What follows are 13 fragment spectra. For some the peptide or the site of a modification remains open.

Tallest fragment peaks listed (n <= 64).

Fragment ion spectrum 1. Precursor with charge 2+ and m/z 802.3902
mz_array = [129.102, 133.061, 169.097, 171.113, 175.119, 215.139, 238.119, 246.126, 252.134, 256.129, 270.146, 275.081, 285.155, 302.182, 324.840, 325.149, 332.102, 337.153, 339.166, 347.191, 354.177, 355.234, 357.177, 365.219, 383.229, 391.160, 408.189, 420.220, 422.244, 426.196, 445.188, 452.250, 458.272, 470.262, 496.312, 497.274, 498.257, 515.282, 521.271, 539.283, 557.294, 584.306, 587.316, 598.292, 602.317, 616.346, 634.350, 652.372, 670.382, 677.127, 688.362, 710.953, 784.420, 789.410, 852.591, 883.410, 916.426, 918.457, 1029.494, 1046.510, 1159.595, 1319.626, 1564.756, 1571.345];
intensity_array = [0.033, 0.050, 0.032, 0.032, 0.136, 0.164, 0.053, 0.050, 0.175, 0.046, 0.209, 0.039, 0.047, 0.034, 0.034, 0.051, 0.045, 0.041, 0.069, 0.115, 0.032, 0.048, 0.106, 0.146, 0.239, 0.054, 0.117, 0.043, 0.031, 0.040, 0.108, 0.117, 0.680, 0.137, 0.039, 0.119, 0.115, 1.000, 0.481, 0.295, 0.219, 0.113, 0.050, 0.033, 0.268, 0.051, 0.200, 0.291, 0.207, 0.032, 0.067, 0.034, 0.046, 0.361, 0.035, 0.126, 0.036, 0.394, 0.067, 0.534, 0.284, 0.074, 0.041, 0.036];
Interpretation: LGNC[Carbamidomethyl]LQETTEPSVR
Est. probability: 99%
Other contenders: nothing close
Error: -0.8 ppm | Intensity explained: 32% | Cleavages seen: 10 of 13 | Observed mass: 1602.766 Da | Termini: one end was not made by the enzyme
What each peak is: y1+ +R at 175.119; y4+ +PSV at 458.272; y5+ +E at 587.316; y6+ +T at 688.362; y7+ +T at 789.410; y8+ +E at 918.457; y9+ +Q at 1046.510; y10+ +L at 1159.595; y11+ +C[Carbamidomethyl] at 1319.626; b2+ +LG at 171.113; b3+ +N at 285.155; b4+ +C[Carbamidomethyl] at 445.188; b8+ at 916.426; y9-NH3+ at 1029.494; int GNC[Carbamidomethyl] at 332.102

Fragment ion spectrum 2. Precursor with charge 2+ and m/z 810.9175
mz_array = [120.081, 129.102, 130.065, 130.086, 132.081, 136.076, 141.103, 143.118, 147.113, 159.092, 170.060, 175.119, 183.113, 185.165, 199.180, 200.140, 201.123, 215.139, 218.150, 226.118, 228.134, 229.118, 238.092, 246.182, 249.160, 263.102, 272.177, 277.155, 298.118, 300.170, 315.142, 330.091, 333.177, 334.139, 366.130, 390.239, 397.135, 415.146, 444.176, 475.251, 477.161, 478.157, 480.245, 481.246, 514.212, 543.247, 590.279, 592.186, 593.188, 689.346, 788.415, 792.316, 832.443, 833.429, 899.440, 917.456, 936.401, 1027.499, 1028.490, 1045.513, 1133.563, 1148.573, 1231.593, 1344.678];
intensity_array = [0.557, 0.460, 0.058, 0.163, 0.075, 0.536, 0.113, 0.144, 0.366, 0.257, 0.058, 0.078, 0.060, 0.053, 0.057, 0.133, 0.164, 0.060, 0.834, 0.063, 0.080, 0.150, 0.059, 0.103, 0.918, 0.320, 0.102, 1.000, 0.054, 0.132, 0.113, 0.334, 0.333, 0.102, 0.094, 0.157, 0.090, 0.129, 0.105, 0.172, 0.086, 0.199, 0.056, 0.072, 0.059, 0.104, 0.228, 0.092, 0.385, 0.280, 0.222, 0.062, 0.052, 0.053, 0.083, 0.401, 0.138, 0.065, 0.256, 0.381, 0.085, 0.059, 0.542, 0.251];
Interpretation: YIIWQEVVDNDVK
Est. probability: 99%
Other contenders: nothing close
Error: +0.6 ppm | Intensity explained: 57% | Cleavages seen: 10 of 12 | Observed mass: 1619.820 Da | Termini: one end was not made by the enzyme
What each peak is: y1+ +K at 147.113; y2+ +V at 246.182; y4+ +ND at 475.251; y5+ +D at 590.279; y6+ +V at 689.346; y7+ +V at 788.415; y8+ +E at 917.456; y9+ +Q at 1045.513; y10+ +W at 1231.593; y11+ +I at 1344.678; b2+ +YI at 277.155; b3+ +I at 390.239; y1-H2O+ at 129.102; y1-NH3+ at 130.086; y8-H2O+ at 899.440; y9-H2O+ at 1027.499; y9-NH3+ at 1028.490; a2+ at 249.160; int EV-CO at 201.123; int EV at 229.118; int IW-CO at 272.177; int IW at 300.170; imm(Y) at 136.076; imm(W) at 159.092

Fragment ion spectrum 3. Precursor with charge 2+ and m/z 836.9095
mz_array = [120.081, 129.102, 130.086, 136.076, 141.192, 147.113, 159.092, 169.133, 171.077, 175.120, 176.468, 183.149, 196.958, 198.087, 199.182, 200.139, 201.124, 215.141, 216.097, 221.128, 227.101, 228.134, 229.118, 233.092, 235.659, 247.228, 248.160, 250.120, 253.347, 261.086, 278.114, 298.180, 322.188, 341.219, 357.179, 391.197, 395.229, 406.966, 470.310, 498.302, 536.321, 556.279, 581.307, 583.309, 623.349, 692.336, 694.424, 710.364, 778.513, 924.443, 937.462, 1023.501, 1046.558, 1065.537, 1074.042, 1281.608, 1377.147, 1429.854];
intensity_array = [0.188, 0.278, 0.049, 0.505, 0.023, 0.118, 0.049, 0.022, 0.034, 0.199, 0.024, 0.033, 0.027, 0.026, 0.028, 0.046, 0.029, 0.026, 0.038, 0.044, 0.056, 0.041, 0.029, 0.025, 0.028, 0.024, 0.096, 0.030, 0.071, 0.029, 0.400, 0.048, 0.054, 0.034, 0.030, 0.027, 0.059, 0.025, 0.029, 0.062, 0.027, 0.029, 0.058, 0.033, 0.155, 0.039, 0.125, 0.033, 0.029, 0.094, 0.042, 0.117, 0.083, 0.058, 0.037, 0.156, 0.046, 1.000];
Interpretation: YNLSEQEVQWFTK at M+1
Est. probability: 99%
Other contenders: nothing close
Intensity explained: 42% | Cleavages seen: 7 of 12 | Observed mass: 1671.804 Da (M+1 peak)
What each peak is: y1+ +K at 147.113; y2+ +T at 248.160; y3+ +F at 395.229; y4+ +W at 581.307; y8+ at 1065.537; y10+ +SE at 1281.608; b2+ +YN at 278.114; b3+ +L at 391.197; y1-H2O+ at 129.102; y1-NH3+ at 130.086; y5-NH3+ at 692.336; b2-NH3+ at 261.086; a2+ at 250.120; int QEV at 357.179; imm(F) at 120.081; imm(Y) at 136.076; imm(W) at 159.092

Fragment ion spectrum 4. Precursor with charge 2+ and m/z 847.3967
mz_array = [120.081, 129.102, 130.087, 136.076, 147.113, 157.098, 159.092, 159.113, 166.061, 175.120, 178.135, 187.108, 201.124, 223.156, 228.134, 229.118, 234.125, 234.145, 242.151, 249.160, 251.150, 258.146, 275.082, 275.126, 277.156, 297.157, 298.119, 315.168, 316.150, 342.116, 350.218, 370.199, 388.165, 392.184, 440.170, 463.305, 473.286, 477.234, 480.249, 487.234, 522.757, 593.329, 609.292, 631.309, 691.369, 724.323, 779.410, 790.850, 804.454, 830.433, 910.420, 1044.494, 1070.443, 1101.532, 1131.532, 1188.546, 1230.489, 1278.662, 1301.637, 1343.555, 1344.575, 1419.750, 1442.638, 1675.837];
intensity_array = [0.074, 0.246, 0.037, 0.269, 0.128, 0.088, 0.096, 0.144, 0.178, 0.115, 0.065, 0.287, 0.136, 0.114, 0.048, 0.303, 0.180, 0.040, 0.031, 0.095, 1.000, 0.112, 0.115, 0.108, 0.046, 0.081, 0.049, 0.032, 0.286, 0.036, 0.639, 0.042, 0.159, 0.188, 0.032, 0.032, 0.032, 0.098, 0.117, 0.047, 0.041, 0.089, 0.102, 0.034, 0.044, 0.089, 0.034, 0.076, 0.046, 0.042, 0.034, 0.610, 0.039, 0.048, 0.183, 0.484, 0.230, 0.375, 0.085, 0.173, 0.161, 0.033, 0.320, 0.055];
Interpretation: LHVIC[Carbamidomethyl]C[Carbamidomethyl]SVDEGFEK at M+1
Est. probability: 90%
Other contenders: nothing close
Intensity explained: 37% | Cleavages seen: 9 of 13 | Observed mass: 1692.779 Da (M+1 peak)
What each peak is: y1+ +K at 147.113; y4+ +GFE at 480.249; y5+ +E at 609.292; y6+ +D at 724.323; y8+ +SV at 910.420; y9+ +C[Carbamidomethyl] at 1070.443; y10+ +C[Carbamidomethyl] at 1230.489; y11+ +I at 1343.555; y12+ +V at 1442.638; b2+ +LH at 251.150; b3+ +V at 350.218; b4+ +I at 463.305; y1-H2O+ at 129.102; y1-NH3+ at 130.087; y2-H2O+ at 258.146; a2+ at 223.156; imm(F) at 120.081

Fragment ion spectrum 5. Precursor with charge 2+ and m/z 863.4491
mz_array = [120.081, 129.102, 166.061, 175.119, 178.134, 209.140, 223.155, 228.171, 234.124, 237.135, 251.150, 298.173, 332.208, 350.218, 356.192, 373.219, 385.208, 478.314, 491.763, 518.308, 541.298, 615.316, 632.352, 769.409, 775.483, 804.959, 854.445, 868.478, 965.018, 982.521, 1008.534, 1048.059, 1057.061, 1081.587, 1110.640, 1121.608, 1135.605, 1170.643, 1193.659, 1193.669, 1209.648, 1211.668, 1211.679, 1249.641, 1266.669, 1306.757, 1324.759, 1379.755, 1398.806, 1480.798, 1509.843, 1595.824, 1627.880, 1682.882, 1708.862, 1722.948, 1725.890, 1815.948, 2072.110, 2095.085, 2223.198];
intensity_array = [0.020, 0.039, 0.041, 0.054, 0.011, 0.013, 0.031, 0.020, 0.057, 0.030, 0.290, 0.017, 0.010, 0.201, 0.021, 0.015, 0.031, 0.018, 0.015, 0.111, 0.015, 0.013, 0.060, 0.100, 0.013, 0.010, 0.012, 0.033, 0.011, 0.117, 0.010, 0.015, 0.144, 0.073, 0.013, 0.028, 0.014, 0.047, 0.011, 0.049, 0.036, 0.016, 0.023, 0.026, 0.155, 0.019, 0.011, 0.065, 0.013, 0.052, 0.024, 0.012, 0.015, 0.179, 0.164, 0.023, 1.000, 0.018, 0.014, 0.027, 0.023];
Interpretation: [Carbamyl]-IYRDNVYLSSVPTR
Est. probability: 35%
Other contenders: nothing close
Observed mass: 1724.884 Da
What each peak is: y1+ +R at 175.119; y3+ +PT at 373.219; y10+ at 1135.605; y3-NH3+ at 356.192; a1+ at 129.102; p-H2O++ at 854.445; p+ at 1725.890

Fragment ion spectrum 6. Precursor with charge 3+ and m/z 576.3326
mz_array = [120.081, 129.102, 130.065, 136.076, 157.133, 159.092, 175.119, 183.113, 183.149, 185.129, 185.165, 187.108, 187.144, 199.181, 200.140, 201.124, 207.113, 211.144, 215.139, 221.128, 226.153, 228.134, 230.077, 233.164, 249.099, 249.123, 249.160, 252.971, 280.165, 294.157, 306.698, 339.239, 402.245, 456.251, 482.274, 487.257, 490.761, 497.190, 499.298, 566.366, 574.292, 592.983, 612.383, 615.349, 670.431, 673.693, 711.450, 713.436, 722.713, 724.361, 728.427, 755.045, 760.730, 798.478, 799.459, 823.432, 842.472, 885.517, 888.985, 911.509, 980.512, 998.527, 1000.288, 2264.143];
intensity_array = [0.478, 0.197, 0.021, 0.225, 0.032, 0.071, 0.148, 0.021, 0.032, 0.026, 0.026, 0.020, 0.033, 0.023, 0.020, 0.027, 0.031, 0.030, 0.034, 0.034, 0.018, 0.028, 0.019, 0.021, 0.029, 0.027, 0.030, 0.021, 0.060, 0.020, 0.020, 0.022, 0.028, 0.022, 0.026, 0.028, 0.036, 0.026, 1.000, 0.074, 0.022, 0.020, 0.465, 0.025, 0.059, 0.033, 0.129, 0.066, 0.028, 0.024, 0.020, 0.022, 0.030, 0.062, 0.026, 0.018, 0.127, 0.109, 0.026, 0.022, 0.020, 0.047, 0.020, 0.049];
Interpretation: [Carbamyl]-ALKPLFESSVLPNLR
Est. probability: 85%
Other contenders: nothing close
Error: -1.0 ppm | Intensity explained: 66% | Cleavages seen: 10 of 14 | Observed mass: 1725.976 Da
What each peak is: y1+ +R at 175.119; y3+ +NL at 402.245; y4+ +P at 499.298; y5+ +L at 612.383; y5++ at 306.698; y6+ +V at 711.450; y7+ +S at 798.478; y8+ +S at 885.517; b2+ +[Carbamyl]-AL at 228.134; b5+ +KPL at 566.366; b6+ +F at 713.436; b7+ +E at 842.472; y4-NH3+ at 482.274; b8-H2O+ at 911.509; b8-H2O++ at 456.251; b9-H2O+ at 998.527; a2+ at 200.140; int PL-CO at 183.149; int SV at 187.108; int PL at 211.144; int KP at 226.153; int LKP at 339.239; int PLFE at 487.257; imm(F) at 120.081

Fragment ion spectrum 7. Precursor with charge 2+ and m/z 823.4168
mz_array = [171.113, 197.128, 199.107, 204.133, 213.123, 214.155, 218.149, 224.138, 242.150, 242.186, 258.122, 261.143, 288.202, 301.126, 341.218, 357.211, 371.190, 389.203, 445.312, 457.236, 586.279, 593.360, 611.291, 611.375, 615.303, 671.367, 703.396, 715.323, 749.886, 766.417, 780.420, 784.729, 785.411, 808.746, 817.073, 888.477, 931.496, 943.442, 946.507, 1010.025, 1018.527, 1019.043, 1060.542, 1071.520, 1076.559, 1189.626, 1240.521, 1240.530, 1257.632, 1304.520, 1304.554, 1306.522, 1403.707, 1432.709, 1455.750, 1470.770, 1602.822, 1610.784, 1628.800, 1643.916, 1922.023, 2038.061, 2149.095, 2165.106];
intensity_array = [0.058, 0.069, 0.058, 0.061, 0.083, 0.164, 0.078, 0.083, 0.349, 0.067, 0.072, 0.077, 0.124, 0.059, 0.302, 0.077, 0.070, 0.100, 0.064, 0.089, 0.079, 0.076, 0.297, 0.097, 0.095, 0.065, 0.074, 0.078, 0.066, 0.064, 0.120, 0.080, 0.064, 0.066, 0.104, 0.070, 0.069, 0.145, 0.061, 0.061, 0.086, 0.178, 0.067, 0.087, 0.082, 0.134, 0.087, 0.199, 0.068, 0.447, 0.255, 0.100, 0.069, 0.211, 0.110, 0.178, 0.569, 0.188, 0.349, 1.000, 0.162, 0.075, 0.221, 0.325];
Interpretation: [Carbamyl]-GIKDEELDKSVAGLE
Est. probability: 35%
Other contenders: nothing close
Observed mass: 1644.819 Da
What each peak is: y2+ +LE at 261.143; y4+ +AG at 389.203; y7+ +KSV at 703.396; y9+ +LD at 931.496; y10+ +E at 1060.542; y13+ +KDE at 1432.709; b4+ at 457.236; b5+ +E at 586.279; b6+ +E at 715.323; b8+ +LD at 943.442; b9+ +K at 1071.520; b11+ +SV at 1257.632; b14++ +AGL at 749.886; y4-H2O+ at 371.190

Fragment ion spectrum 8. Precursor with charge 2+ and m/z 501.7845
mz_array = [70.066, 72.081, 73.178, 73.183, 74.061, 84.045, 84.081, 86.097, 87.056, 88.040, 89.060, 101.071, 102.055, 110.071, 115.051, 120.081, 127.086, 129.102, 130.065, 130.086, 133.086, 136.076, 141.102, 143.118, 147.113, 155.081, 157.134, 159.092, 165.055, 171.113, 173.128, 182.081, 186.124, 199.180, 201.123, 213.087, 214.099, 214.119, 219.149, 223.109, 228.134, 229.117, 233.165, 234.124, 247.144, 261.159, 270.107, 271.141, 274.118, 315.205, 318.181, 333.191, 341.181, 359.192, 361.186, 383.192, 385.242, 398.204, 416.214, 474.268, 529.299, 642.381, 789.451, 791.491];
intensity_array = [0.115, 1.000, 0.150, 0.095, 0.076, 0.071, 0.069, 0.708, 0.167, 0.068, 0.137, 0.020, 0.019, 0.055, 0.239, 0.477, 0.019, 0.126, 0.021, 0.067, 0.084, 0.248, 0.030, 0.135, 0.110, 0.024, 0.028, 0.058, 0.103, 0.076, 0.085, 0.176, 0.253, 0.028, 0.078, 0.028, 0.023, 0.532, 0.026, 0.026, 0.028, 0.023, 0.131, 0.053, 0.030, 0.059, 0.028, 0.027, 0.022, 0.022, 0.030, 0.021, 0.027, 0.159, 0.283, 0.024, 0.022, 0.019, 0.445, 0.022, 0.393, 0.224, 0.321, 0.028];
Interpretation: [Carbamyl]-AVFIIGPDK
Est. probability: 85%
Other contenders: nothing close
Error: -0.1 ppm | Intensity explained: 78% | Cleavages seen: 7 of 8 | Observed mass: 1001.554 Da
What each peak is: y1+ +K at 147.113; y3+ +PD at 359.192; y4+ +G at 416.214; y5+ +I at 529.299; y6+ +I at 642.381; y7+ +F at 789.451; b1+ +[Carbamyl]-A at 115.051; b2+ +V at 214.119; b3+ +F at 361.186; b4+ +I at 474.268; y1-H2O+ at 129.102; y1-NH3+ at 130.086; y3-H2O+ at 341.181; y4-H2O+ at 398.204; a1+ at 87.056; a2+ at 186.124; a3+ at 333.191; int GP-CO at 127.086; int IG-CO at 143.118; int GP at 155.081; int IG at 171.113; int PD at 213.087; int VF-CO at 219.149; int FI-CO at 233.165; int VF at 247.144; int FI at 261.159; int GPD at 270.107; int IGPD at 383.192; imm(P) at 70.066; imm(V) at 72.081; imm(K-NH3) at 84.081; imm(L/I) at 86.097; imm(D) at 88.040; imm(F) at 120.081

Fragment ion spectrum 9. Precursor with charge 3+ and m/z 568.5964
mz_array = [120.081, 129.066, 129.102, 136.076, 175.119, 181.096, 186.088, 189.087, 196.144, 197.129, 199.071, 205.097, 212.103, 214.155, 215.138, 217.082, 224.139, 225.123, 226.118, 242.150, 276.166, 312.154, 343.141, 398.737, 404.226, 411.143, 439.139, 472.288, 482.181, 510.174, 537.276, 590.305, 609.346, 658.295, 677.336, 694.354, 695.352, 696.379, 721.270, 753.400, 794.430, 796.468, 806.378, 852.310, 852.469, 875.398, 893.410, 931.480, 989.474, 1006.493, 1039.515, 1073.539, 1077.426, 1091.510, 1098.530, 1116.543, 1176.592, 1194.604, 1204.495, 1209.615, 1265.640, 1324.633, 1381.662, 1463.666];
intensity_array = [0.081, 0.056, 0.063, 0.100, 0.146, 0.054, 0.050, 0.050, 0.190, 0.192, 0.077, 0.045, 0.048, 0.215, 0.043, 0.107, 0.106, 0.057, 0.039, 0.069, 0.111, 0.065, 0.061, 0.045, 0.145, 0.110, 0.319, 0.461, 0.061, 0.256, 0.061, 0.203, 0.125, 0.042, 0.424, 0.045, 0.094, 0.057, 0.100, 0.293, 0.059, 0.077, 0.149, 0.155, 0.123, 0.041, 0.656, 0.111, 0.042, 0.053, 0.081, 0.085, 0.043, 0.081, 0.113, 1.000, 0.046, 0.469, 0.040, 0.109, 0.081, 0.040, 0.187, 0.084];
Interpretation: C[Pyro-carbamidomethyl]GTHAPGGMVGSHPSLR
Est. probability: 70%
Other contenders: nothing close
Observed mass: 1702.767 Da
What each peak is: y1+ +R at 175.119; y4+ +PSL at 472.288; y5+ +H at 609.346; y6+ +S at 696.379; y7+ +G at 753.400; y8+ +V at 852.469; y12+ at 1194.604; y13+ +A at 1265.640; b4+ at 439.139; b5+ +A at 510.174; b8+ +PGG at 721.270; b9+ +M at 852.310; y12-H2O+ at 1176.592; b12-H2O+ at 1077.426; a4+ at 411.143; a5+ at 482.181; int PGG at 212.103; int APG at 226.118; int PGGM at 343.141

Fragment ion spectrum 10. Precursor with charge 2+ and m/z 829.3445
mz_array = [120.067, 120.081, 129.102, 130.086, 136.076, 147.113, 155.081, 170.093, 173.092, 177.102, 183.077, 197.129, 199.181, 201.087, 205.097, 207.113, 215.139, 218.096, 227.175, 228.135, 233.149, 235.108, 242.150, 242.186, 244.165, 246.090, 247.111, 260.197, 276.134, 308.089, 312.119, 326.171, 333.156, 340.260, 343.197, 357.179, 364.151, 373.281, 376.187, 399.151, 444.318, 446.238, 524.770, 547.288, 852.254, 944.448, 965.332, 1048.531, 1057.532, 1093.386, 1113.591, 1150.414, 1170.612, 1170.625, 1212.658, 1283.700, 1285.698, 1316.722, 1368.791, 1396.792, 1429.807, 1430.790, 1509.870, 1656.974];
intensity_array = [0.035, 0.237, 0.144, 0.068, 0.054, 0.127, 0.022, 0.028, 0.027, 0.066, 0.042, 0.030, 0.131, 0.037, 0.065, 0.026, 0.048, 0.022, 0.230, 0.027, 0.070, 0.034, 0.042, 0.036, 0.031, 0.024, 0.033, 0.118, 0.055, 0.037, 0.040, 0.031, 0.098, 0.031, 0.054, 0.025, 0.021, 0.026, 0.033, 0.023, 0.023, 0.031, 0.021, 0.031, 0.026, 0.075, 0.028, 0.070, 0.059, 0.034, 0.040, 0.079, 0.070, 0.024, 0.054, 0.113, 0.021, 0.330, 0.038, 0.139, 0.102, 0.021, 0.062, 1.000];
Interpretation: EAESC[Carbamidomethyl]DC[Carbamidomethyl]IQGFQLT
Est. probability: 50%
Other contenders: EAESC[Carbamidomethyl]DC[Carbamidomethyl]LQGFQLT 50%
The sequence fits with Ile and with Leu.
Observed mass: 1656.674 Da
What each peak is, assuming the first: y1+ +T at 120.067; y2+ +L at 233.149; b2+ +EA at 201.087; b7+ at 852.254; b8+ +I at 965.332; b9+ +Q at 1093.386; b10+ +G at 1150.414; y2-H2O+ at 215.139; y3-H2O+ at 343.197; y5-H2O+ at 547.288; b2-H2O+ at 183.077; b3-H2O+ at 312.119; b4-H2O+ at 399.151; a2+ at 173.092; imm(F) at 120.081

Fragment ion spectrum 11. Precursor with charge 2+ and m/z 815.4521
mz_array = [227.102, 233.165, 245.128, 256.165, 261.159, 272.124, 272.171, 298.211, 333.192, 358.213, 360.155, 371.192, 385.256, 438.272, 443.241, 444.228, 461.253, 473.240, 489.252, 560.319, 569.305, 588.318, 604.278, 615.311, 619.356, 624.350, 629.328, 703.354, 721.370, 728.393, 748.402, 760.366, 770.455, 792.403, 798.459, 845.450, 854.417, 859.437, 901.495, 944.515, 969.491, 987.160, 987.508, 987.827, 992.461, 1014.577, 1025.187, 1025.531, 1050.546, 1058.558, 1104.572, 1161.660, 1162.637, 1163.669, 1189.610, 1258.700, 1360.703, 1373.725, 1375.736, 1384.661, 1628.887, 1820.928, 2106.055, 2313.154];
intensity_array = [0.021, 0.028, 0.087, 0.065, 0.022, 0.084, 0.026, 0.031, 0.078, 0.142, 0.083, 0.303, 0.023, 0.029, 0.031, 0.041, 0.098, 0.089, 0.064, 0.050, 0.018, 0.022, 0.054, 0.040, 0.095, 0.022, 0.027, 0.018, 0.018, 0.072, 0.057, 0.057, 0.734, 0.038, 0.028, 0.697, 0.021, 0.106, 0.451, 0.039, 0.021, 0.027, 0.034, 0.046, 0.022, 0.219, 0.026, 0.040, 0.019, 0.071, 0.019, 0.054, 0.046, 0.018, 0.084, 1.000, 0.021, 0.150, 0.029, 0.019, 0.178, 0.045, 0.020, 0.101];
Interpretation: VGVDPFLMPLVQWK at M+1
Est. probability: 99%
Other contenders: nothing close
Intensity explained: 68% | Cleavages seen: 8 of 13 | Observed mass: 1628.890 Da (M+1 peak)
What each peak is: y2+ +WK at 333.192; y3+ +Q at 461.253; y4+ +V at 560.319; y6+ +PL at 770.455; y7+ +M at 901.495; y8+ +L at 1014.577; y10+ +PF at 1258.700; y11+ +D at 1373.725; b3+ +VGV at 256.165; b4+ +D at 371.192; b6+ +PF at 615.311; b7+ +L at 728.393; b8+ +M at 859.437; y3-H2O+ at 443.241; y3-NH3+ at 444.228; p+ at 1628.887; int FL-CO at 233.165; int PF at 245.128; int FL at 261.159; int GVD at 272.124; int PFL at 358.213; int DPF at 360.155; int PLVQ at 438.272; int DPFL at 473.240; int PFLM at 489.252; int PLVQW at 624.350

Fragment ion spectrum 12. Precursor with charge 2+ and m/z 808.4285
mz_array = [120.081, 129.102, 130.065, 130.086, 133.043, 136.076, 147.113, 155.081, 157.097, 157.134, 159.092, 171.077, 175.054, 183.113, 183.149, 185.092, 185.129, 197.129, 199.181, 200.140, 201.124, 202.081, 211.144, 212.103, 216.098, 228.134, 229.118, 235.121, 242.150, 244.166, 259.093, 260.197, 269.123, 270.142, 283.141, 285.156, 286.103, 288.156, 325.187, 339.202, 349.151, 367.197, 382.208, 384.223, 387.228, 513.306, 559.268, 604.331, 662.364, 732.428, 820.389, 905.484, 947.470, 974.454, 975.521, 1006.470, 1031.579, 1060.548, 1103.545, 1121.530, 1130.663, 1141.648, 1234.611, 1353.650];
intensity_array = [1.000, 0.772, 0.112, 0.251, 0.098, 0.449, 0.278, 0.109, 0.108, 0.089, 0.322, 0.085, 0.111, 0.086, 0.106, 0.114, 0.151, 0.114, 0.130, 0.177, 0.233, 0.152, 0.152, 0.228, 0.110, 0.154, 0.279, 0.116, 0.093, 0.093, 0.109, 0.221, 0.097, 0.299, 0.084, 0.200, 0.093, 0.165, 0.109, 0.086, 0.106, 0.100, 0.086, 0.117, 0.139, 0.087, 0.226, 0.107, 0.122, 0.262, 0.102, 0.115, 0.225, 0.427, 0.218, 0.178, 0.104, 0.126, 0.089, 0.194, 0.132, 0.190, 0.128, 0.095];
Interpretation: unknown
Observed mass: 1614.842 Da

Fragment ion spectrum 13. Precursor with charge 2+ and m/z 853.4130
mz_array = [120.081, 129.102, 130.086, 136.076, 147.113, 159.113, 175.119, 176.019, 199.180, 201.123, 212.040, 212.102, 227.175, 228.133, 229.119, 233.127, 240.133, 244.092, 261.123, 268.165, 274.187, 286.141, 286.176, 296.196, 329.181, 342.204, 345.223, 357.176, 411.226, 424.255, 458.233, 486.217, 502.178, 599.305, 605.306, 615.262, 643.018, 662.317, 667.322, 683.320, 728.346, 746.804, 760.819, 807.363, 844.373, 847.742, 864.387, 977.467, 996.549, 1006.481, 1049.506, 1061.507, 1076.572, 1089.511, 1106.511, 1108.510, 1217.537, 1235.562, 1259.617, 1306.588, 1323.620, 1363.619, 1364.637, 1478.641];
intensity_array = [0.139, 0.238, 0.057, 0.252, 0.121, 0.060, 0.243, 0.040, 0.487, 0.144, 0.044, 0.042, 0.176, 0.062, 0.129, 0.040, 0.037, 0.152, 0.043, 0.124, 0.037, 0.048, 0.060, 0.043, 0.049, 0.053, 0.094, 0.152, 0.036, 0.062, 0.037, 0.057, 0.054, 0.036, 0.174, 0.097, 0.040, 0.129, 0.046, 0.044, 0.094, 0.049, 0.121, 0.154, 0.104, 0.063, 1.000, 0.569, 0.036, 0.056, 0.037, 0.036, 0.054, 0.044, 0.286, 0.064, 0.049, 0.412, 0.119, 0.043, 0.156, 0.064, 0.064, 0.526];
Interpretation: IIDGAEELGSDMEAVR at M+1
Est. probability: 99%
Other contenders: nothing close
Intensity explained: 63% | Cleavages seen: 12 of 15 | Observed mass: 1704.811 Da (M+1 peak)
What each peak is: y1+ +R at 175.119; y2+ +V at 274.187; y3+ +A at 345.223; y5+ +ME at 605.306; y7+ +SD at 807.363; y8+ +G at 864.387; y9+ +L at 977.467; y10+ +E at 1106.511; y11+ +E at 1235.562; y12+ +A at 1306.588; y13+ +G at 1363.619; y14+ +D at 1478.641; b2+ +II at 227.175; b3+ +D at 342.204; b6+ +GAE at 599.305; b7+ +E at 728.346; y11-H2O+ at 1217.537; a2+ at 199.180; int ID-CO at 201.123; int ID at 229.119; int DGA at 244.092; int IDG at 286.141; int IDGA at 357.176

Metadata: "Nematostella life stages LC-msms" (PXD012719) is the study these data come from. The sample was taken from Nematostella vectensis. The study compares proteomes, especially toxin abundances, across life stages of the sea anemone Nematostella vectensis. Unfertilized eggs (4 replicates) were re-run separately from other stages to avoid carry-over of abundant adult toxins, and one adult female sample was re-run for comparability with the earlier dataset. The sample was digested using trypsin. MS instrument: Q Exactive. Multiply charged fragments may be listed at their singly charged m/z, since the data were charge-deconvoluted.